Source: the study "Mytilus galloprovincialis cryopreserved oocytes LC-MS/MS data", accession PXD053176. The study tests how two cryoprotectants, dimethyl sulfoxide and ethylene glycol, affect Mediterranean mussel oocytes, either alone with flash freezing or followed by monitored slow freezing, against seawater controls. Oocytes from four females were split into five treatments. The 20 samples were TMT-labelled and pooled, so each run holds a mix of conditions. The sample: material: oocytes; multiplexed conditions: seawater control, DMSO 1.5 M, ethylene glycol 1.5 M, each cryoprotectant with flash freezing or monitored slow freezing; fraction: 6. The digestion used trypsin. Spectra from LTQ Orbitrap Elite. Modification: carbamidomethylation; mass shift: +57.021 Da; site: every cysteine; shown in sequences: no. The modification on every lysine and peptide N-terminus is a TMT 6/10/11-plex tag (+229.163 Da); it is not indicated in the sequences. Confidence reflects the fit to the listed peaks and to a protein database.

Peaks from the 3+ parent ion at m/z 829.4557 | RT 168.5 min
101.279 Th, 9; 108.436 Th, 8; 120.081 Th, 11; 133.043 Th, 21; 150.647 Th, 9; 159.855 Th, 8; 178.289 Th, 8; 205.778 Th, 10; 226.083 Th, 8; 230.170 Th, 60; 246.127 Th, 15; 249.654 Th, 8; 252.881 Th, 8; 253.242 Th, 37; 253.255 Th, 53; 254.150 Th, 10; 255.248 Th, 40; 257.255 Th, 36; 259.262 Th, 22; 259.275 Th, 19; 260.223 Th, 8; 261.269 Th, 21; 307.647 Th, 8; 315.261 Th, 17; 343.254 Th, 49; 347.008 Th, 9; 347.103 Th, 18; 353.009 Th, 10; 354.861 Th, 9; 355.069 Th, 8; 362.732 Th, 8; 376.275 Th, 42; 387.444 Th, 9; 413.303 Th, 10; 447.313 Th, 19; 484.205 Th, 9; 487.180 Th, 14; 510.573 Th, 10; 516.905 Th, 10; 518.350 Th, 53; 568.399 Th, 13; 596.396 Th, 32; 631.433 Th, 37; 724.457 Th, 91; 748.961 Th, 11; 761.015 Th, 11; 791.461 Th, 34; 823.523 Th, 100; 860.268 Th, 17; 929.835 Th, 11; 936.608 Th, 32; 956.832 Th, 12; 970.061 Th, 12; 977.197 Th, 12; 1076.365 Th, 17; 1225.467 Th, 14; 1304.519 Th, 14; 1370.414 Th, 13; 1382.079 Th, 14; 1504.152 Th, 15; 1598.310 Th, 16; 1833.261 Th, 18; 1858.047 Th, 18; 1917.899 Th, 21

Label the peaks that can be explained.
* 376.275 = y1 +K
* 447.313 = y2 +A
* 518.350 = y3 +A
* 631.433 = y4 +L
* 791.461 = y5 +C
* 343.254 = b1 +L
* 596.396 = b4 +PGV
* 724.457 = b6 +AG
* 823.523 = b7 +V
* 936.608 = b8 +L
* 315.261 = a1
* 568.399 = a4
* 254.150 = PGV internal
* 347.103 = CAD internal
* 133.043 = Imm-C(cam)
* 230.170 = whole tag

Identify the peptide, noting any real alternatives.
LPGVAGVLCADENGLCLAAK (high, 99%)

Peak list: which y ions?
y1, y2, y3, y4 and y5.

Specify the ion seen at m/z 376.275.
The peak at m/z 376.275 is assigned to y1, which represents the last residue (K), charge 1+.